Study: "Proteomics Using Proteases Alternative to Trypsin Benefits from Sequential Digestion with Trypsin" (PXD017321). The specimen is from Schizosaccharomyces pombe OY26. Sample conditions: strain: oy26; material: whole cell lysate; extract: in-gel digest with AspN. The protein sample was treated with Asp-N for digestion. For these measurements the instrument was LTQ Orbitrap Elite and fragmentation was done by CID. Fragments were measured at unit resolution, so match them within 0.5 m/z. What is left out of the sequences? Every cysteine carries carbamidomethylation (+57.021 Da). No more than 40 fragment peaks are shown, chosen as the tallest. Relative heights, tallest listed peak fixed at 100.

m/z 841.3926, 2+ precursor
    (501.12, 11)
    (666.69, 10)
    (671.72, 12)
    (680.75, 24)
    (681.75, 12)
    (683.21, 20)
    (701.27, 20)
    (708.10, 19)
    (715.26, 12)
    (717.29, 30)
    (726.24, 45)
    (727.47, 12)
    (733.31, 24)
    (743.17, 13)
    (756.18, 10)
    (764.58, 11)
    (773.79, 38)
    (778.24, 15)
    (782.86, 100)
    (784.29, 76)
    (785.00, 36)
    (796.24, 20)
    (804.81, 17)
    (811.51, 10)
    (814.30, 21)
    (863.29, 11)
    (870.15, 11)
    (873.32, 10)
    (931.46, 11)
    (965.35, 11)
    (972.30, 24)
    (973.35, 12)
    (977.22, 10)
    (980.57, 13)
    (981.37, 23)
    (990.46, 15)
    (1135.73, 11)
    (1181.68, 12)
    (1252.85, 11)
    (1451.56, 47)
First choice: DASGVASLMGTTECAIV [90%]
Mods: only the fixed ones
Precursor mass error: +0.5 ppm
Share of listed intensity explained: 24%
Backbone bonds with an ion: 4 of 16
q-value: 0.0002
From protein: Heat shock protein 60, mitochondrial (hsp60, Q09864)
Organism: Schizosaccharomyces pombe
Ion assignments: 501.12 [b6], 683.21 [b8-H2O], 701.27 [b8], 814.30 [b9-H2O], 972.30 [b11-H2O], 973.35 [b11-H2O isotope], 981.37 [y9], 990.46 [b11], 1181.68 [y11], 1451.56 [b15]